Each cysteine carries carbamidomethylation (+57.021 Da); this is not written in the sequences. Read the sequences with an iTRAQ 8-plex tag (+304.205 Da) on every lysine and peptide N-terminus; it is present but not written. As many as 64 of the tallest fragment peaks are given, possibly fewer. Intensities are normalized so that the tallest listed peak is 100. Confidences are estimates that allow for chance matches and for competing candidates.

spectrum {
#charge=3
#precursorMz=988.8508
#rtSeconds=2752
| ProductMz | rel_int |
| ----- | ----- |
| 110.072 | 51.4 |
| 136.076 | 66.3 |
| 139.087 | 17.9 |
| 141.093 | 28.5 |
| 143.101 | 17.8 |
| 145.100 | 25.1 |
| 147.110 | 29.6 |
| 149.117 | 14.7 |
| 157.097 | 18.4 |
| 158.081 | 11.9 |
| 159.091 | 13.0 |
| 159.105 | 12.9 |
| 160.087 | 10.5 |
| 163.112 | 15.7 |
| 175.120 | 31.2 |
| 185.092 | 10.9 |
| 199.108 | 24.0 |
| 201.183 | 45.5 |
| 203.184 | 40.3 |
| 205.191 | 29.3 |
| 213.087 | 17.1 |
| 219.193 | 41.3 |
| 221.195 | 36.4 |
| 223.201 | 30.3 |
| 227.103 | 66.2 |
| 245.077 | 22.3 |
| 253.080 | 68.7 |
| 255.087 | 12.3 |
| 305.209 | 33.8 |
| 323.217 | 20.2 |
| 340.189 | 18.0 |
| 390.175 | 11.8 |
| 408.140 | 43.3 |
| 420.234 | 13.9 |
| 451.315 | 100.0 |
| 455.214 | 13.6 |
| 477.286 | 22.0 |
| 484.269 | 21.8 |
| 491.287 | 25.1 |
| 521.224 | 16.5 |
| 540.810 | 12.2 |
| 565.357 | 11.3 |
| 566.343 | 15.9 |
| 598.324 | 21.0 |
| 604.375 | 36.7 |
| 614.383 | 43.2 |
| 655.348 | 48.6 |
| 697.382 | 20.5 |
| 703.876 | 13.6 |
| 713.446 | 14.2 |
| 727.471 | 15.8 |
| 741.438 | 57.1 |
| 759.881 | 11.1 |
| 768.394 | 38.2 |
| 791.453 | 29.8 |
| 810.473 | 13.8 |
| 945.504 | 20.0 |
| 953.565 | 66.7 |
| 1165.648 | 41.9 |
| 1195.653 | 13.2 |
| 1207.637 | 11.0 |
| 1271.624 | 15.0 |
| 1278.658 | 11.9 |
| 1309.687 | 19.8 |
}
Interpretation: WIHPEIDNPEYTPDPEIYK
Chance of being right: 99%
PTMs: only the fixed ones | Molecular formula: C124[13C]14H202N30[15N]2O40 | Calculated monoisotopic mass: 2963.5166 Da | Cleavages seen: 14 of 18 | Neutral mass: 2963.531 Da | Termini: one end was not made by the enzyme
Assigned peaks: 451.315 y_1 | 614.383 y_2 | 727.471 y_3 | 953.565 y_5 | 477.286 y_5^2 | 1165.648 y_7 | 491.287 b_1 | 604.375 b_2 | 741.438 b_3 | 484.269 b_5^2 | 540.810 b_6^2 | 1195.653 b_7 | 598.324 b_7^2 | 1309.687 b_8 | 655.348 b_8^2 | 703.876 b_9^2 | 768.394 b_10^2 | 759.881 b_10-NH3^2 | 713.446 a_3 | 185.092 internal PD-CO | 199.108 internal TP | 213.087 internal PD | 227.103 internal PE | 340.189 internal PEI | 455.214 internal PEID | 110.072 imm(H) | 136.076 imm(Y) | 159.091 imm(W)

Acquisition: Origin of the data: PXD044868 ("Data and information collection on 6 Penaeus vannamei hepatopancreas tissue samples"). In terms of species, the sample is from Penaeus vannamei. Experimental condition: material: hepatopancreas; treatment: white spot syndrome virus infection; time: 12 h post infection. The proteins underwent trypsin digestion. These spectra were measured on Q Exactive HF.